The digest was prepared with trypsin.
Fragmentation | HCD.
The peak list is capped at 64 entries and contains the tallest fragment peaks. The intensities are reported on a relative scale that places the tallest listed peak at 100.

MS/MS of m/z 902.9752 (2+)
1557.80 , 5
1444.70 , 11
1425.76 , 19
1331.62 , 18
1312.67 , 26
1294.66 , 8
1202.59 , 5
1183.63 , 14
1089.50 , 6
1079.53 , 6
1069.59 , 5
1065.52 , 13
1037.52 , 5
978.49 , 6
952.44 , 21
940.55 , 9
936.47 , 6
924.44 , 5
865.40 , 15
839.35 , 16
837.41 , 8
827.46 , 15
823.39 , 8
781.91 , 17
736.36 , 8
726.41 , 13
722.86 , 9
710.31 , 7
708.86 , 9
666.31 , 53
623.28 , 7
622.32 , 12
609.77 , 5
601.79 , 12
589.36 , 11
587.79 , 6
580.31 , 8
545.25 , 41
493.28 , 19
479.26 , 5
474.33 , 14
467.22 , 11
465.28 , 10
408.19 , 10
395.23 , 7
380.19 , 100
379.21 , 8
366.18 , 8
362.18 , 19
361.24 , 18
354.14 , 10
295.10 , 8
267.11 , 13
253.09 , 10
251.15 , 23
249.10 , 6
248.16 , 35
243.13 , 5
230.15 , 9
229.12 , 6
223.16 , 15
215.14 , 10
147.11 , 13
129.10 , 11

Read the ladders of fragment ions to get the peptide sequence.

Neutral mass 1803.936 Da (precursor m/z 902.9752, 2+).

y-ion ladder, read starting at the C-terminus, from H2O plus a proton (19.018):
y1 147.11: +128.09 = K
y2 248.16: +101.05 = T
y3 361.24: +113.08 = L/I
y4 474.33: +113.09 = L/I
y5 589.36: +115.03 = D
y6 726.41: +137.05 = H
y7 827.46: +101.05 = T
y8 940.55: +113.09 = L/I
y9 1069.59: +129.04 = E
y10 1183.63: +114.04 = N
y11 1312.67: +129.04 = E
y12 1425.76: +113.09 = L/I
Last y ion to whole peptide (MH+): 379.18 = an unread stretch

b ladder (N-terminus first), start = proton (1.007):
b2 243.13: +242.12 = tentatively E + L/I, or K + N, order unknown
b3 380.19: +137.06 = H
b4 493.28: +113.09 = L/I
b5 622.32: +129.04 = E
b6 736.36: +114.04 = N
b7 865.40: +129.04 = E
b8 978.49: +113.09 = L/I
b9 1079.53: +101.04 = T
b11 1331.62: +252.09 = tentatively D + H, order unknown
b12 1444.70: +113.08 = L/I
b13 1557.80: +113.10 = L/I
From: last b ion; to: whole peptide (MH+ - H2O); difference: 229.13 = tentatively K + T, order unknown

The steps fix [242.12 Da]HLENELTHDLLTK, where a mass stands for residues that they leave open. Leu and Ile weigh the same, so both are written L.

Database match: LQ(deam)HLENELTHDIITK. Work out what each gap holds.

- LQ(deam): calculated 242.127, observed 242.12
Calculated mass 1803.937 Da; observed 1803.936 Da.

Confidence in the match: 0.99
Assigned peaks: 147.11 y1 +K, 248.16 y2 +T, 361.24 y3 +I, 474.33 y4 +I, 589.36 y5 +D, 726.41 y6 +H, 827.46 y7 +T, 940.55 y8 +L, 1069.59 y9 +E, 1183.63 y10 +N, 1312.67 y11 +E, 1425.76 y12 +L, 781.91 y13(2+) +H, 243.13 b2 +LQ(deam), 380.19 b3 +H, 493.28 b4 +L, 622.32 b5 +E, 736.36 b6 +N, 865.40 b7 +E, 978.49 b8 +L, 1079.53 b9 +T, 1331.62 b11 +HD, 666.31 b11(2+), 1444.70 b12 +I, 722.86 b12(2+), 1557.80 b13 +I, 129.10 y1-H2O, 230.15 y2-H2O, 1294.66 y11-H2O, 362.18 b3-H2O, 215.14 a2, 465.28 a4, 837.41 a7, 223.16 internal HL-CO, 229.12 internal DI, 251.15 internal HL, 253.09 internal HD, 267.11 internal Q(deam)H, 354.14 internal THD, 366.18 internal HDI, 467.22 internal LTHD, 479.26 internal HDII